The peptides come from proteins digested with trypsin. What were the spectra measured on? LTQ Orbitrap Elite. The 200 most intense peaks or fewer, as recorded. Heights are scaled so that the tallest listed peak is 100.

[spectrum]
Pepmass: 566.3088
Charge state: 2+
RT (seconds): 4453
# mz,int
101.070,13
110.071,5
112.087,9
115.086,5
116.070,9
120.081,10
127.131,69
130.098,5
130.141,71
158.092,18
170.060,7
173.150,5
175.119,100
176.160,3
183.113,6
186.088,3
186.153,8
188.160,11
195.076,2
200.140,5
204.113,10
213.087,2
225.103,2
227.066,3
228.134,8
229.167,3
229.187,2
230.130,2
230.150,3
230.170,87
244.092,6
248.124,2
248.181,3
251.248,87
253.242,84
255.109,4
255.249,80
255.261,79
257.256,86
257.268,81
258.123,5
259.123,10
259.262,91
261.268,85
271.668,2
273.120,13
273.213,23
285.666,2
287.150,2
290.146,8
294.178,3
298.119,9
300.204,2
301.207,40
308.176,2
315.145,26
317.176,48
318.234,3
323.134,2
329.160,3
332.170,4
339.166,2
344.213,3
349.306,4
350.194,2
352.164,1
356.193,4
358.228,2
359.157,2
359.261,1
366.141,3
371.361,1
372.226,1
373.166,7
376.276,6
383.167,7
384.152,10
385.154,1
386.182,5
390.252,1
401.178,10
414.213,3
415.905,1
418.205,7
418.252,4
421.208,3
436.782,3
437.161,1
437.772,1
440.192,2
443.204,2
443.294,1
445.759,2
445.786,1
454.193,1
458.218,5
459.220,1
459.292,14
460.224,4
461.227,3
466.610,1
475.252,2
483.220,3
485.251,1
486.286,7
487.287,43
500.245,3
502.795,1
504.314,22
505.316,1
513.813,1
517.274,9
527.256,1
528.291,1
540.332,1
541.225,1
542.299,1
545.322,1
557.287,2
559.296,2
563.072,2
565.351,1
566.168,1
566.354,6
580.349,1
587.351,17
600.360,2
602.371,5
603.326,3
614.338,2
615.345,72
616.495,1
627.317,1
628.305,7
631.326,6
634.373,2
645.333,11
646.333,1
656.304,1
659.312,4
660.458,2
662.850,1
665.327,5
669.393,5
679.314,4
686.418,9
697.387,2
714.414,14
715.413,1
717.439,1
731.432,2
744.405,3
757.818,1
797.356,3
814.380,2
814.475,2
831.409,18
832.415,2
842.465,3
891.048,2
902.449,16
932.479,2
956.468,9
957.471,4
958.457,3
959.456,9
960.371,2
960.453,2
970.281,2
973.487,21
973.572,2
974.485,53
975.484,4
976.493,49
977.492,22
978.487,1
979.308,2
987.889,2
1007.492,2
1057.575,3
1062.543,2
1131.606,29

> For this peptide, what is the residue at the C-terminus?
The residue is arginine (R).

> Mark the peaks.
y1 (175.119); y2 (290.146); y3 (418.205); y4 (517.274); y5 (645.333); y6 (831.409); b1 (301.207); b2 (487.287); b3 (615.345); b4 (714.414); b5 (842.465); y1-NH3 (158.092); y2-NH3 (273.120); y3-NH3 (401.178); y4-NH3 (500.245); y5-H2O (627.317); y5-NH3 (628.305); y6-NH3 (814.380); b4-NH3 (697.387); a1 (273.213); a2 (459.292); a3 (587.351); a4 (686.418); a5 (814.475); precursor (1131.606); internal QVQ (356.193); internal WQV (414.213); imm. Q (101.070); imm. R-NH3 (112.087); intact tag (230.170); reporter ion (127.131); reporter ion (130.141); y5 isotope (646.333); b4 isotope (715.413); y6 isotope (832.415)

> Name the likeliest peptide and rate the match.
(tmt)-AWQVQDR
Chance of being right: 0.99

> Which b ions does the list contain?
b1, b2, b3, b4 and b5.

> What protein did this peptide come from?
VWFD domain-containing protein (MGAL_10B092382A, A0A8B6HNF8), residues 2750 to 2756 (not unique: other genes encoding it, 2).

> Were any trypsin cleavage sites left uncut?
No missed cleavages.